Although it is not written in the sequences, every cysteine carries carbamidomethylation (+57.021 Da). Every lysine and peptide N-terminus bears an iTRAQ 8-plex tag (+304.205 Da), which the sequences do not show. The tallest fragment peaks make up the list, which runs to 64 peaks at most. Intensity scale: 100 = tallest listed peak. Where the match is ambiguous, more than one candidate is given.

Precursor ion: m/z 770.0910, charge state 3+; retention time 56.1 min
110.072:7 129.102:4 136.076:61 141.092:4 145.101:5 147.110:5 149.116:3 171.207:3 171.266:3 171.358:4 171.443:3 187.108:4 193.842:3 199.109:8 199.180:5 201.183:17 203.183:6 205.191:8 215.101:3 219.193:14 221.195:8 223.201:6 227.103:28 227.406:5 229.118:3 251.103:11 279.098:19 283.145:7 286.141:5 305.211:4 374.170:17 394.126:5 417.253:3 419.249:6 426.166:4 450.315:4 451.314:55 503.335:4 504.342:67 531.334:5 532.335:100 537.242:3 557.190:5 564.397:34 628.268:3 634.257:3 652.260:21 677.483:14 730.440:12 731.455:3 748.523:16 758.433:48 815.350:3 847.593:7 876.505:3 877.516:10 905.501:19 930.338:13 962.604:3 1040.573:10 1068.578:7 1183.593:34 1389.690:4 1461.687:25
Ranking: no reliable match
Observed mass: 2307.251 Da

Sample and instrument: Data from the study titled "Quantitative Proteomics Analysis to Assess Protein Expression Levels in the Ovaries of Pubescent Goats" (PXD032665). This sample is of Capra hircus origin. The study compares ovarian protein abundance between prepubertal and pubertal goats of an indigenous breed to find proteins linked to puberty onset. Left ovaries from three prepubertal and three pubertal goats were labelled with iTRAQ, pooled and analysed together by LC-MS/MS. Experimental condition: strain: Anhui white goat; material: ovary; itraq mix: prepubertal and pubertal ovaries. Digested with trypsin. Measurements were performed with Q Exactive HF as the instrument.